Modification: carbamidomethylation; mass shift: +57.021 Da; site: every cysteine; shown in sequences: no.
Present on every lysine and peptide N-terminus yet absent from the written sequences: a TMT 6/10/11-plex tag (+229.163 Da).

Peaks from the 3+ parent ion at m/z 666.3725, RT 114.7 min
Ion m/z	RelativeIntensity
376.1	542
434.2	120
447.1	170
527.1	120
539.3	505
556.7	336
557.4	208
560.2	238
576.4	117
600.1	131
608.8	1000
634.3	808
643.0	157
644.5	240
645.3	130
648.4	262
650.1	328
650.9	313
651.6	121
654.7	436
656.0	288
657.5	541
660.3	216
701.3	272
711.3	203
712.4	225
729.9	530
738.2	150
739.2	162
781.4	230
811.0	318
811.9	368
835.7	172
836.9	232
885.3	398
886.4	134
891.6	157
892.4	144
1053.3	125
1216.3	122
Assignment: ISPAGTEPAYIEYK
ID confidence: 90%
Formula: C87[13C]8H147N17[15N]2O27
Calculated mass: 1996.0923 Da
Explained intensity: 43%
Bond coverage: 5 of 13
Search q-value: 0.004
Cleavage: one end was not made by the enzyme
Order not shown by the fragments: I1-E7, P8-A9, I11-E12
Annotated peaks:
  376.1 y1 +K
  539.3 y2 +Y
  781.4 y4 +IE
  556.7 y7(2+) +PAY
  885.3 b7
  1053.3 b9 +PA
  1216.3 b10 +Y
  608.8 b10(2+)
  729.9 b12(2+) +IE
  811.0 b13(2+) +Y
  738.2 b6-18
  434.2 b7-18(2+)
  527.1 b3 or b9(2+)
  660.3 parent-18(3+)
  886.4 b7 isotope

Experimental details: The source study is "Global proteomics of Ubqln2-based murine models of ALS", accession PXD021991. The study's record names Homo sapiens and Mus musculus. Urea lysis, reduction/alkylation, methanol-chloroform precipitation, LysC/trypsin digestion, TMT10-plex labelling, basic-pH reversed-phase fractionation (12 fractions), nanoLC C18 with SPS-MS3 on an Orbitrap Fusion. The sample: material: hippocampus; tmt channels: Ubqln2 knockout and wild type littermates mixed; method: TMT10-plex SPS-MS3, Orbitrap Fusion; fraction: 6. The sample was digested using trypsin. Fragmentation: CID. Low-resolution MS/MS; allow 0.5 m/z on fragment masses.